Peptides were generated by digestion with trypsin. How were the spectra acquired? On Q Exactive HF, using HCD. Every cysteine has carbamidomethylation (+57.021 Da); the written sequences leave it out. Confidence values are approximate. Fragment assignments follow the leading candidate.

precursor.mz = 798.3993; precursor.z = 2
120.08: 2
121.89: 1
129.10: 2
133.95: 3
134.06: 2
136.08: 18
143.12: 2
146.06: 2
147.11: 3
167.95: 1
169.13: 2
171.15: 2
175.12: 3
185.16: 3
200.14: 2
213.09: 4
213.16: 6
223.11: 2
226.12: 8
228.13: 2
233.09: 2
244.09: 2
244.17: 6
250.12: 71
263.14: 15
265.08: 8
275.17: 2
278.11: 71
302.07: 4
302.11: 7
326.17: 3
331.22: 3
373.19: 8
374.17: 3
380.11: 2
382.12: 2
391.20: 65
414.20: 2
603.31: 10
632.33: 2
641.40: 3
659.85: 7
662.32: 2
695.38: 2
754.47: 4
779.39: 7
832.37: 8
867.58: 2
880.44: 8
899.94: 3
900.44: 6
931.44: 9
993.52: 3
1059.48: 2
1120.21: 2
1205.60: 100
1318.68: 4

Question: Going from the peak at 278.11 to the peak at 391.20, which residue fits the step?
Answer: The gap comes to 113.09. The residue that fits is leucine or isoleucine (L/I), residue mass 113.08.

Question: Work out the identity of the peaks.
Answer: immonium F = 120.08; y1-H2O = 129.10; immonium Y = 136.08; y1 = 147.11; internal-VQ-CO = 200.14; internal-PD = 213.09; internal-VQ = 228.13; a2 = 250.12; y2 = 275.17; b2 = 278.11; internal-IPD = 326.17; b3-H2O = 373.19; b3-NH3 = 374.17; b3 = 391.20; y10²⁺ = 603.31; y5 = 632.33; y11²⁺ = 659.85; y6 = 779.39; y7 = 880.44; y8 = 993.52; y10 = 1205.60; y11 = 1318.68

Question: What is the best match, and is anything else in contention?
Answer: NYIPDLTFEEVQK
Confidence: 0.99
Next best: none in contention